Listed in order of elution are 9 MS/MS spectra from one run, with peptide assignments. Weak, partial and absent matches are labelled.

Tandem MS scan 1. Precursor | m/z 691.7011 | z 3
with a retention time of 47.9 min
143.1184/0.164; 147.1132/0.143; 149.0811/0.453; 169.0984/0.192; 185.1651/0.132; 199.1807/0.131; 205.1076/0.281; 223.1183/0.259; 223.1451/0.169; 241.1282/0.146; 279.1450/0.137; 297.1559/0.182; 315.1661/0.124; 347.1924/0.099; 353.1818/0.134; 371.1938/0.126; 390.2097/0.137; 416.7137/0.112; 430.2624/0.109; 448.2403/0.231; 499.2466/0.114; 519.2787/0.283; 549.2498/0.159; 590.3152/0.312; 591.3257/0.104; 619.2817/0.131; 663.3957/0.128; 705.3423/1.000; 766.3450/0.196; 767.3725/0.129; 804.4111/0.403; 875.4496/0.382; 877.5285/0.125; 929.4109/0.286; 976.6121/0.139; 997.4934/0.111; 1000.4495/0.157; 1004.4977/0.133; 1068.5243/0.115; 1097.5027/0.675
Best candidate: KVHQAVITVPAYFNDSQR - 0.90
Theoretical neutral mass: 2072.0803 Da; Precursor mass error: +0.6 ppm; Protein match: Heat shock protein 70 (PF3D7_1134000, Q8II24); Residues the ladder does not order: K1-V6, I7-T8, N14-D15, S16-R18
Assignments: y3 at 390.21 | b8-H2O++ at 430.26 | y9++ at 549.25 | y5 at 619.28 | b6 at 663.40 | y6 at 766.35 | b8 at 877.53 | y7 at 929.41 | y8 at 1000.45 | y9 at 1097.50

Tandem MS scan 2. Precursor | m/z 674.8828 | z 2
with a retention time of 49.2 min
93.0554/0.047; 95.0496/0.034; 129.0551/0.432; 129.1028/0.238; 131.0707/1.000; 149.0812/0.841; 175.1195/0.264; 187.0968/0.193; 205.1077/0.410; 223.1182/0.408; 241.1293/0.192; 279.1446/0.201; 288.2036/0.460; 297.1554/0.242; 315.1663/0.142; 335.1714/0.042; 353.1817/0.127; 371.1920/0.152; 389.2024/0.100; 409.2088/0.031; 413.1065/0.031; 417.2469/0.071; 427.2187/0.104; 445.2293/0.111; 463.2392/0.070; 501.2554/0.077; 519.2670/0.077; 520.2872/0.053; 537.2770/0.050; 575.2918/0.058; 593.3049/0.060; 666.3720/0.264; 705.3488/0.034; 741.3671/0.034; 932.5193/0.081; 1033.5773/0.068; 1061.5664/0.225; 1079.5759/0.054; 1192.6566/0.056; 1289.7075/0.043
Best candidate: RISGLIYEEIR - 0.99
Theoretical neutral mass: 1347.7510 Da; Precursor mass error: -0.0 ppm; Protein match: Histone H4 (PF3D7_1105000, Q8IIV2); Residues the ladder does not order: S3-E8
Assignments: y1 at 175.12 | y2 at 288.20 | y3 at 417.25 | p-NH3++ at 666.37 | b8 at 932.52 | a9 at 1033.58 | b9 at 1061.57 | y9 at 1079.58 | y10 at 1192.66

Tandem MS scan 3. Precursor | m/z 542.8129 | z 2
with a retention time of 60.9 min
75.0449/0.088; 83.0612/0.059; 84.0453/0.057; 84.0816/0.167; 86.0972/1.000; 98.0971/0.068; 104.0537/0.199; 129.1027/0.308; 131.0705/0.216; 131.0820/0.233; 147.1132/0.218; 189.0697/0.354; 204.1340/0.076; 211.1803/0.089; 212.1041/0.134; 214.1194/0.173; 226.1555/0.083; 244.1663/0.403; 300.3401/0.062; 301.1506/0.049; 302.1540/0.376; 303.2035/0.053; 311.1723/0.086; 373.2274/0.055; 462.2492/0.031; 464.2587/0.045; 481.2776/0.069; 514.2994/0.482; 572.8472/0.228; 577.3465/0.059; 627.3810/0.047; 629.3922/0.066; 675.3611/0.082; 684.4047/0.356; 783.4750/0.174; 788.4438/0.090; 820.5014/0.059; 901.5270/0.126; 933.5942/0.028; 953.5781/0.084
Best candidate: MGLVGLPNVGK - 0.99
Theoretical neutral mass: 1083.6111 Da; Precursor mass error: +0.2 ppm; Protein match: Obg-like ATPase 1 (PF3D7_0722400, Q8IBM9); Residues the ladder does not order: P7-N8
Assignments: immonium K-NH3 at 84.08 | immonium L/I at 86.10 | immonium M at 104.05 | y1-H2O at 129.10 | y1 at 147.11 | b2 at 189.07 | y2 at 204.13 | internal PN at 212.10 | internal NV at 214.12 | b3 at 302.15 | y3 at 303.20 | internal PNV at 311.17 | y5 at 514.30 | y6 at 627.38 | y7 at 684.40 | y8 at 783.48 | y10 at 953.58

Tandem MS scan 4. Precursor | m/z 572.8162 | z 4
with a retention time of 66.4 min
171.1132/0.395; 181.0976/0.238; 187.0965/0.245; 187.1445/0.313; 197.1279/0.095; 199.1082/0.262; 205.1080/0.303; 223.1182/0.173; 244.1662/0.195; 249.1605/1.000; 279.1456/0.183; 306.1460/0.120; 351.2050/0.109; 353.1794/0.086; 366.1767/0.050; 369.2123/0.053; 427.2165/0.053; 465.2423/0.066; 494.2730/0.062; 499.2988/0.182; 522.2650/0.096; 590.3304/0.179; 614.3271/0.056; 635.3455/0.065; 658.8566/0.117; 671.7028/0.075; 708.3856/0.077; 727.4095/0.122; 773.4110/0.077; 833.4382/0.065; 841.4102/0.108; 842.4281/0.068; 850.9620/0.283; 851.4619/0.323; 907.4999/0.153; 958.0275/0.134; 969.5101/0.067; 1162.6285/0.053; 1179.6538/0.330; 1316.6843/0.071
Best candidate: YIPTLGVEVHPLKFQTNFGK - 0.99
Theoretical neutral mass: 2287.2365 Da; Precursor mass error: -0.3 ppm; Protein match: GTP-binding nuclear protein Ran (P38545); Residues the ladder does not order: Y1-P3, G6-E8, P11-L12, F14-T16, F18-K20
Assignments: a2 at 249.16 | y3 at 351.21 | internal EVH at 366.18 | internal PTLG at 369.21 | y4 at 465.24 | y10++ at 590.33 | y11++ at 658.86 | y12++ at 708.39 | y7 at 841.41 | y15++ at 850.96 | y15++ M+1 at 851.46 | y16++ at 907.50 | y17++ at 958.03 | y8 at 969.51 | y10-NH3 at 1162.63 | y10 at 1179.65

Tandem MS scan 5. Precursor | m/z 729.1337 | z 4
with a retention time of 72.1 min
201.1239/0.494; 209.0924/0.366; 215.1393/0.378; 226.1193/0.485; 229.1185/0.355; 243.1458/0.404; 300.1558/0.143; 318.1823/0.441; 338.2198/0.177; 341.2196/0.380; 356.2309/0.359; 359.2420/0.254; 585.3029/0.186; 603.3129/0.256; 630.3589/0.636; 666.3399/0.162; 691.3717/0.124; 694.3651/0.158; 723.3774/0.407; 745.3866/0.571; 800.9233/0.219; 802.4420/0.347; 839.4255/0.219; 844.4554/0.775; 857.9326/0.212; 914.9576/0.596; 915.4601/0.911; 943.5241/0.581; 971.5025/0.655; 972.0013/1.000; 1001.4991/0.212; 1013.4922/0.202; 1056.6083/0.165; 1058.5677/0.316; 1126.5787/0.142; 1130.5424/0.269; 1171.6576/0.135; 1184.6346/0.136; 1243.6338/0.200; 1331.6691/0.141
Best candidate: FGIVEGLMTTVHASTANQLVVDGPSKGGK - 0.90
Theoretical neutral mass: 2912.5066 Da; Precursor mass error: -0.3 ppm; Protein match: Glyceraldehyde-3-phosphate dehydrogenase (PF3D7_1462800, Q8IKK7); Residues the ladder does not order: F1-I3, V4-G6, L7-Q18, G23-K29
Assignments: internal EGL at 300.16 | b3 at 318.18 | internal QLV at 341.22 | b6-H2O at 585.30 | b6 at 603.31 | y7 at 630.36 | y8 at 745.39 | y9 at 844.46 | y10 at 943.52 | y11 at 1056.61
Apparently also in the isolation window: NKLNDLEDALQQAKEDLAR, charge 3, m/z 728.71; its peaks: b2 at 243.15 | b3 at 356.23 | y3 at 359.24 | y7 at 802.44 | b9 at 1013.49 | y9 at 1058.57 | b10 at 1126.58

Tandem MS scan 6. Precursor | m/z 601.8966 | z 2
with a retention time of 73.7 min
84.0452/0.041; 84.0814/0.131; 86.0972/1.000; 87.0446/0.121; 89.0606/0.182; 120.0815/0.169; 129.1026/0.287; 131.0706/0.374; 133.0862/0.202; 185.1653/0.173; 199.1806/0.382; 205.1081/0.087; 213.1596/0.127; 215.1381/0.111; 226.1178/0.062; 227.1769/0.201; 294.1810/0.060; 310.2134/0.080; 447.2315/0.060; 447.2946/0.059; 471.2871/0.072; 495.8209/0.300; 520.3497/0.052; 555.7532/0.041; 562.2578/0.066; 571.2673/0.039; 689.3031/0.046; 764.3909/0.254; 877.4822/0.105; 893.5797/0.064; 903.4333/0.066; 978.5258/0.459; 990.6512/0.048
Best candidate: VLPPVILPLNK - 0.55 / anything else - 0.45
Assignments: immonium K-NH3 at 84.08 | immonium L/I at 86.10 | y1-H2O at 129.10 | a2 at 185.17 | b2 at 213.16 | internal PPV at 294.18 | b3 at 310.21 | y8++ at 447.29 | y4 at 471.29 | y9++ at 495.82 | internal PPVIL at 520.35 | y8 at 893.58

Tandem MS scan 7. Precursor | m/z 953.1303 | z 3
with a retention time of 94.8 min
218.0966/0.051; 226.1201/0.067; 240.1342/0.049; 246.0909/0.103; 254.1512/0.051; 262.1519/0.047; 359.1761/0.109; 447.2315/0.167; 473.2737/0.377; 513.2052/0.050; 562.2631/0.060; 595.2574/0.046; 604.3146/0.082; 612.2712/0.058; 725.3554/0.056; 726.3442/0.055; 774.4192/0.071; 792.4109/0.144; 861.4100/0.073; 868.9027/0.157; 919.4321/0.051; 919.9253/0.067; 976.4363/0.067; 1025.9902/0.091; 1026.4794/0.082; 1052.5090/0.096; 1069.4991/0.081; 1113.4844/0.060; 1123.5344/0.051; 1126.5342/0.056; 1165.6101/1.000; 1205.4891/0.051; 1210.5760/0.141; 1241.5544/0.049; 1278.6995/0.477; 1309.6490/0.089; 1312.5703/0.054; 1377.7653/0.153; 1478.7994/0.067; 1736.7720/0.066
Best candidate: NMITGTSQMDGSILVVSAYDGLMPQTK - 0.90
Theoretical neutral mass: 2856.3708 Da; Precursor mass error: -0.6 ppm; Protein match: Elongation factor Tu (PF3D7_1330600, Q8IE20); Residues the ladder does not order: N1-M2, T4-V15, Y19-D20, G21-L22, P24-K27
Assignments: a2 at 218.10 | b2 at 246.09 | b3 at 359.18 | y4 at 473.27 | y5 at 604.31 | y7 at 774.42 | y9 at 1052.51 | y10 at 1123.53 | b12-H2O at 1205.49 | y11 at 1210.58 | y12 at 1309.65

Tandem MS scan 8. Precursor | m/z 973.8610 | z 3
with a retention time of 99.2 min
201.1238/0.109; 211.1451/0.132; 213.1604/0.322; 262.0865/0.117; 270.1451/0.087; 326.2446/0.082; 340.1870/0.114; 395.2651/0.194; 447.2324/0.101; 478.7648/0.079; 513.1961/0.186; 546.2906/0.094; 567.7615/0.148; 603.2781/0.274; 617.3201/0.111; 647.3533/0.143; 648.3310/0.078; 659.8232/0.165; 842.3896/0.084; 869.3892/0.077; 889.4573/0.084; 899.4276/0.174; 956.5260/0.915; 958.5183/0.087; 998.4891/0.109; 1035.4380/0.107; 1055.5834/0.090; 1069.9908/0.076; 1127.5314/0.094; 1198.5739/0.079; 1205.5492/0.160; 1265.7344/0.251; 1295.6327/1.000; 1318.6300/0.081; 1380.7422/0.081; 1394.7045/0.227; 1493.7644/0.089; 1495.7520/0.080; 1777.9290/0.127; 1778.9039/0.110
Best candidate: VLLSISSLLTDPNADDPLVPEIAHVYK - 0.90
Theoretical neutral mass: 2918.5641 Da; Precursor mass error: -1.0 ppm; Protein match: Ubiquitin-conjugating enzyme E2 (PF3D7_1203900, Q8I607); Residues the ladder does not order: V1-L2, S4-D11, P12-A14, P17-L18, P20-K27
Assignments: b2 at 213.16 | b3 at 326.24 | internal PEI at 340.19 | b4-H2O at 395.27 | y8++ at 478.76 | internal PNADD at 513.20 | internal PEIAHV at 647.35 | y16++ at 889.46 | y8 at 956.53 | y9 at 1055.58 | y11 at 1265.73 | y12 at 1380.74 | y13 at 1495.75 | y16 at 1777.93

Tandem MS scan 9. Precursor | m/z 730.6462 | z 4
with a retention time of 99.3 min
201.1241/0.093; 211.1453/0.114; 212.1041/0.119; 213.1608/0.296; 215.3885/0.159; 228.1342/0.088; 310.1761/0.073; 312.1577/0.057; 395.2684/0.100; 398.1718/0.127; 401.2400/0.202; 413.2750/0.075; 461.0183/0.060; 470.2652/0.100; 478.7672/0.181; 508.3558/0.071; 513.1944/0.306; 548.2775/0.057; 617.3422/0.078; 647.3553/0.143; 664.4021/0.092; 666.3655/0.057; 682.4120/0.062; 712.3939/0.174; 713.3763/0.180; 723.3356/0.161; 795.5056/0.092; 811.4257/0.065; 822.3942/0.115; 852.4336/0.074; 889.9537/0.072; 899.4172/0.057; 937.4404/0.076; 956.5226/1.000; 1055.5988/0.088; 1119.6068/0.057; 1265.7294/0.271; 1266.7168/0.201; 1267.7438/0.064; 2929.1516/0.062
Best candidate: VLLSISSLLTDPNADDPLVPEIAHVYK - 0.90
Theoretical neutral mass: 2918.5641 Da; Precursor mass error: -2.9 ppm; Protein match: Ubiquitin-conjugating enzyme E2 (PF3D7_1203900, Q8I607); Residues the ladder does not order: V1-L2, L3-S4, I5-D16, P17-L18, P20-I22, A23-V25, Y26-K27
Assignments: internal LS at 201.12 | internal PL at 211.15 | internal PN at 212.10 | b2 at 213.16 | y2 at 310.18 | b4-H2O at 395.27 | internal LSIS at 401.24 | b4 at 413.28 | y8++ at 478.77 | b5-H2O at 508.36 | internal PNADD at 513.19 | y5 at 617.34 | internal PEIAHV at 647.36 | b7-H2O at 682.41 | b8-H2O at 795.51 | y8 at 956.52 | y9 at 1055.60 | y11 at 1265.73

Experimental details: This sample is of Plasmodium falciparum 3D7 origin. The study identifies proteins associated with var virulence gene regulatory elements in Plasmodium falciparum by targeting a tagged, catalytically inactive Cas9 to var promoters or introns, cross-linking, and immunoprecipitating chromatin for label-free proteomics. A non-targeted dCas9 strain served as background control, with replicate immunoprecipitations per strain. Conditions of this sample: strain: 3D7. Proteolysis was carried out with trypsin. Acquisition: HCD on Q Exactive HF-X.